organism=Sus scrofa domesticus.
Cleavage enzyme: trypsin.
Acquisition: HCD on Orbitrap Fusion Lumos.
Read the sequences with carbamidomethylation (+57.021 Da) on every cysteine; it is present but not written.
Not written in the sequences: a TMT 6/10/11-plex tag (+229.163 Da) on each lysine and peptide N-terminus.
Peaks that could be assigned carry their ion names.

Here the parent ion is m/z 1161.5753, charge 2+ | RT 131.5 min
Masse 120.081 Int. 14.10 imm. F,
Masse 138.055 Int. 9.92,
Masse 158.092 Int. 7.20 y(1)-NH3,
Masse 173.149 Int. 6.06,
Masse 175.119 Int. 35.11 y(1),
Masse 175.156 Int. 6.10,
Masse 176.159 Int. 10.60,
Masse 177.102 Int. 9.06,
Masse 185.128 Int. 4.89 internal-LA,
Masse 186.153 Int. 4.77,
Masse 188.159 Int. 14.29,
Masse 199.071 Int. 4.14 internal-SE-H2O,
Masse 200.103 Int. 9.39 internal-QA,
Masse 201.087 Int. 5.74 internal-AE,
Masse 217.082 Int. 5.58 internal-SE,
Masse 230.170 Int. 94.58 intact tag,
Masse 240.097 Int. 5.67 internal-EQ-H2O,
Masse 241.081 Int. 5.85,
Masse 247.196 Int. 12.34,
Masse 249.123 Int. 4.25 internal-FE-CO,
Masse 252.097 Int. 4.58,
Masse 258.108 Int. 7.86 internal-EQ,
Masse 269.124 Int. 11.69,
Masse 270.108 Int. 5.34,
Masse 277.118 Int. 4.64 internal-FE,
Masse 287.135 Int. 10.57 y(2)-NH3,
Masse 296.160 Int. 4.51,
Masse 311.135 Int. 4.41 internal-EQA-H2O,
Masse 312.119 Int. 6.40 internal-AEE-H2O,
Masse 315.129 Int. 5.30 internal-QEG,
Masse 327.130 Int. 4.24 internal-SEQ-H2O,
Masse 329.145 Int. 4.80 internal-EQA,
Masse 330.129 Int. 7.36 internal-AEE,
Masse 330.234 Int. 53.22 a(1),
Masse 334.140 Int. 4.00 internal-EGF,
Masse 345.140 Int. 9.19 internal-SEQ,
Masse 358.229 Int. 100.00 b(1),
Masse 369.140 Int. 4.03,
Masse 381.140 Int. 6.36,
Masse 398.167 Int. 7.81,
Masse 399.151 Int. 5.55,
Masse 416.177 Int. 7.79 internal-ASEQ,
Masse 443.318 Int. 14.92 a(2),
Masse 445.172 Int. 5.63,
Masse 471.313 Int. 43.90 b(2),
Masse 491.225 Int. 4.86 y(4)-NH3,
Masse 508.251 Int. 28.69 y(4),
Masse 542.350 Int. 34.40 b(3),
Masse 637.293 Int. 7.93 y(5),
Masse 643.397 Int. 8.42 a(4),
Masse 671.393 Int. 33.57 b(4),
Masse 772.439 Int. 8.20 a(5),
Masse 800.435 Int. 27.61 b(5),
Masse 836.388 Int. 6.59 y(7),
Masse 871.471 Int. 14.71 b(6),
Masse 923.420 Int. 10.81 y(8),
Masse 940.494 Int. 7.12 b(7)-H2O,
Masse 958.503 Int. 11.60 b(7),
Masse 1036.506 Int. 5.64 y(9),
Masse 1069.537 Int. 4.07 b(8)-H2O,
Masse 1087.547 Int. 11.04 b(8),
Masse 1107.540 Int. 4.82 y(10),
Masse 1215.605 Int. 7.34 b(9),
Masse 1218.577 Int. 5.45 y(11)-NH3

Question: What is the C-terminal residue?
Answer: The residue is arginine (R).

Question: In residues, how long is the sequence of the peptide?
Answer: 19 residues.

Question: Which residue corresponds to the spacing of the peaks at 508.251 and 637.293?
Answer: Gap: 129.042 | Match: glutamate (E) | Residue mass: 129.043

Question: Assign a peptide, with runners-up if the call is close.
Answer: QLAEEASEQALSAQEGFER [99%]

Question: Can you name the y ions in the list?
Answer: y1, y4, y5, y7, y8, y9 and y10.

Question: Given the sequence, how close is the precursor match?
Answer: The calculated value is m/z 1161.5742, and the resulting error is +1.0 ppm.

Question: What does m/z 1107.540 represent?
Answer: m/z 1107.540 is assigned as y(10), that is, the last 10 residues (ALSAQEGFER), charge 1+.

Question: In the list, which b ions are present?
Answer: b1, b2, b3, b4, b5, b6, b7, b8 and b9.